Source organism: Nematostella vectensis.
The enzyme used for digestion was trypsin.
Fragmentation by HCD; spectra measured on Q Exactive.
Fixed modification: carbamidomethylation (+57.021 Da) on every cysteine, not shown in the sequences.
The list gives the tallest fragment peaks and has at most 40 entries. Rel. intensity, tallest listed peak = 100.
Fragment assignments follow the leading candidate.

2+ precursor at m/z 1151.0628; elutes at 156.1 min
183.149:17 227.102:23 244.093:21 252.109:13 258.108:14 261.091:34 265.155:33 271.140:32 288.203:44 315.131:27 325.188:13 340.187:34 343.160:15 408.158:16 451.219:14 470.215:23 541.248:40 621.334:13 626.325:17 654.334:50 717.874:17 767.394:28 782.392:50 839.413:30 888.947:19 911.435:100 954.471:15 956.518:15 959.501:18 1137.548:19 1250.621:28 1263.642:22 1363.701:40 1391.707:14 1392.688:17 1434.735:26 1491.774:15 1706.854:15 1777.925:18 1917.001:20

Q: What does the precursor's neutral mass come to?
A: In daltons, 2300.111, from (m/z − 1.00728) × 2.

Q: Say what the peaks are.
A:
  227.102 internal EP
  244.093 internal QD
  252.109 b3
  258.108 internal QE
  261.091 internal ME
  265.155 y2
  315.131 internal AQD
  340.187 internal PEL
  343.160 internal QDV
  408.158 internal MEF
  470.215 b5
  541.248 b6
  654.334 b7
  717.874 b14²⁺
  782.392 b8
  839.413 b16²⁺
  888.947 b17²⁺
  911.435 b9
  954.471 b18²⁺
  1137.548 b11
  1250.621 b12
  1363.701 b13
  1434.735 b14

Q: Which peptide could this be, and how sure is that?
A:
1. GGHFAALQEPELLAQDVMEFV	99%

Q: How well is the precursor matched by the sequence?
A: The m/z calculates to 1151.0646, so the error is -1.6 ppm.